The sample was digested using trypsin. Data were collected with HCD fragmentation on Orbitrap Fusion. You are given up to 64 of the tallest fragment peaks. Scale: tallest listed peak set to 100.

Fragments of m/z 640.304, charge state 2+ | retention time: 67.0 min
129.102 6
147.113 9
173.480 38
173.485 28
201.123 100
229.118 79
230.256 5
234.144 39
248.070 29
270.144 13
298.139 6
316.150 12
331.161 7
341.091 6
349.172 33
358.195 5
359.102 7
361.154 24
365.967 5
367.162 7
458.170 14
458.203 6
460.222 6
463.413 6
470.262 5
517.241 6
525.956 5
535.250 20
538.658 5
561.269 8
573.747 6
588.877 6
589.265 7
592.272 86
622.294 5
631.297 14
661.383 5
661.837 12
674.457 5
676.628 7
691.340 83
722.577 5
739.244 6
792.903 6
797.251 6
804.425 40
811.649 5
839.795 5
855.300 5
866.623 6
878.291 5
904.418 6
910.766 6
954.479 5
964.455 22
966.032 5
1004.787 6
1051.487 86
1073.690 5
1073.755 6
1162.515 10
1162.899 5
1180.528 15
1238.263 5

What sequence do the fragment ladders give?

Precursor (2+) at m/z 640.304: neutral mass 1278.593 Da.

y ladder from the C-terminus, baseline water + proton = 19.018:
y1 147.113: +128.095 = K
y2 234.144: +87.031 = S
y3 349.172: +115.028 = D
y4 535.250: +186.078 = W
y5 592.272: +57.022 = G
y6 691.340: +99.068 = V
y7 804.425: +113.085 = L/I
y8 964.455: +160.030 = C(+57.02)
y9 1051.487: +87.032 = S
y10 1180.528: +129.041 = E
From: last y ion; to: whole peptide (MH+); difference: 99.07 = V

Start at 1.007 (a proton) and follow the b series from the N-terminus:
b2 229.118: +228.111 = possibly D + L/I, or E + V, or M + P
b3 316.150: +87.032 = S
b5 589.265: +273.115 = possibly C(+57.02) + L/I, or S + W

The peptide that matches is VESC(cam)IVGWDSK, with a calculated mass of 1278.591 Da. The steps do not tell L from I, so the letters chosen there are not shown by the ladders.

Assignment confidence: 99%
Assigned peaks: 201.123 is a2; 592.272 is y5; 1051.487 is y9; 691.340 is y6; 229.118 is b2; 804.425 is y7; 234.144 is y2; 349.172 is y3; 248.070 is int SC(cam); 361.154 is int SC(cam)I; 964.455 is y8; 535.250 is y4; 1180.528 is y10; 631.297 is parent-H2O 2+; 458.170 is b4-H2O; 316.150 is b3; 1162.515 is y10-H2O; 147.113 is y1; 561.269 is a5; 331.161 is y3-H2O; 589.265 is b5; 298.139 is b3-H2O; 458.203 is int VGWD; 460.222 is int SC(cam)IV; 517.241 is y4-H2O; 129.102 is y1-H2O